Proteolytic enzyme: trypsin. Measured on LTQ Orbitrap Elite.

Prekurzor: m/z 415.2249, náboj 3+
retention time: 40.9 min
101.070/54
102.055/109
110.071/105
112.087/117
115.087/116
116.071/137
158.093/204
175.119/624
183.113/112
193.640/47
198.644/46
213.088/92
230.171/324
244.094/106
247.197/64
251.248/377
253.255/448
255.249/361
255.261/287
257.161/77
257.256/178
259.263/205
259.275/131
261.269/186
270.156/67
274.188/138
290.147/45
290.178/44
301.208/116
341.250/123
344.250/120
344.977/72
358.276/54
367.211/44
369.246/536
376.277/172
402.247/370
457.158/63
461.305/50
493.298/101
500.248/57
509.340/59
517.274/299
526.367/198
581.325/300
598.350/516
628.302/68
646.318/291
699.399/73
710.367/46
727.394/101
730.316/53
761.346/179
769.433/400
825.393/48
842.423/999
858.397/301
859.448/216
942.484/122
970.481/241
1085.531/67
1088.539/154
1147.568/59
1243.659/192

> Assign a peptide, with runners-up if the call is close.
1) [TMT6plex]-RPDEDQVR (very strong, 99%)

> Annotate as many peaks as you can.
175.119: y1 +R, 274.188: y2 +V, 402.247: y3 +Q, 517.274: y4 +D, 646.318: y5 +E, 761.346: y6 +D, 858.397: y7 +P, 193.640: b1 2+ +[TMT6plex]-R, 598.350: b3 +PD, 727.394: b4 +E, 842.423: b5 +D, 970.481: b6 +Q, 158.093: y1-NH3, 257.161: y2-NH3, 500.248: y4-NH3, 628.302: y5-H2O, 581.325: b3-NH3, 710.367: b4-NH3, 825.393: b5-NH3, 358.276: a1, 699.399: a4, 942.484: a6, 1243.659: parent, 213.088: internal PD, 244.094: internal DQ, 457.158: internal PDED, 101.070: imm(Q), 102.055: imm(E), 112.087: imm(R-NH3), 230.171: intact tag

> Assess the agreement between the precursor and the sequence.
Since the calculated m/z is 415.2246, the error works out to +0.7 ppm.